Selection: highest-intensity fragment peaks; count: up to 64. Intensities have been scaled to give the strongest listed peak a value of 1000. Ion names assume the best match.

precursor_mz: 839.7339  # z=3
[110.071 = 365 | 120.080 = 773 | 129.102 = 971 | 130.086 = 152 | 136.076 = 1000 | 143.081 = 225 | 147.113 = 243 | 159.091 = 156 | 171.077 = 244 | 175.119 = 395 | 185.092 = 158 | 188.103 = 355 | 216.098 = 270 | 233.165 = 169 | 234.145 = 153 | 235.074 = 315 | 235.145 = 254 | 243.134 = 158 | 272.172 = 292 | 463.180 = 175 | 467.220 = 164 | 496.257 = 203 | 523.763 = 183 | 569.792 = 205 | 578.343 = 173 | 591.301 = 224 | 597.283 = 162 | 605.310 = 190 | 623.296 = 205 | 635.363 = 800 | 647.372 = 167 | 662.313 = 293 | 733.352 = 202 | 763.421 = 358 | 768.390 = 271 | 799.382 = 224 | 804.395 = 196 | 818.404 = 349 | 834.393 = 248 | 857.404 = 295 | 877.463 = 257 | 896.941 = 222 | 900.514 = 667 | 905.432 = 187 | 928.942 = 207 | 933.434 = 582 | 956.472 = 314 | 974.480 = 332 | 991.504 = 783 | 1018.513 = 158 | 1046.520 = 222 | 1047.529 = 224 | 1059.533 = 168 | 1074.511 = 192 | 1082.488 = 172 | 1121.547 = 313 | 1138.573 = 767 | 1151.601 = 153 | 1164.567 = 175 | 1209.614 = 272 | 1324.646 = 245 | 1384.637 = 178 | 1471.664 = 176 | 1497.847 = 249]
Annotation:
- y1 +R, 175.119
- y5, 578.343
- y6 +G, 635.363
- y7 +Q, 763.421
- y8 +N, 877.463
- y9 +N, 991.504
- y9^2, 496.257
- y10 +F, 1138.573
- y10^2, 569.792
- y11 +A, 1209.614
- y11^2, 605.310
- y12 +D, 1324.646
- y13 +M(+15.99), 1471.664
- y15^2 +EI, 857.404
- b2 +SM(+15.99), 235.074
- b6, 662.313
- b7 +A, 733.352
- b8 +A, 804.395
- b9 +E, 933.434
- b9^2, 467.220
- b10 +I, 1046.520
- b10^2, 523.763
- b11^2 +M(+15.99), 597.283
- y9-NH3, 974.480
- y10-NH3, 1121.547
- b2-CH4SO, 171.077
- p-CH4SO^3, 818.404
- int AA, 143.081
- int EI, 243.134
- immonium F, 120.080
- b10 M+1, 1047.529
Proposed peptides:
1. SM(+15.99)ADKLAAEIM(+15.99)DAFNNQGGAFKR (confidence 0.99)
Chemical formula: C106H169N31O36S2
Theoretical neutral mass: 2516.1788 Da
Intensity explained: 53%
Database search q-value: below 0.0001
Neutral mass: 2516.180 Da
Order not shown by the fragments: S1-M2, A3-L6, G19-K22

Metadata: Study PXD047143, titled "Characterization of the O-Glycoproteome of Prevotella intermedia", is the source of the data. Sample origin: Prevotella intermedia ATCC 25611 = DSM 20706. Conditions of this sample: strain: ATCC 25611. Proteins were cut into peptides with trypsin. Instrument used: Orbitrap Fusion Lumos.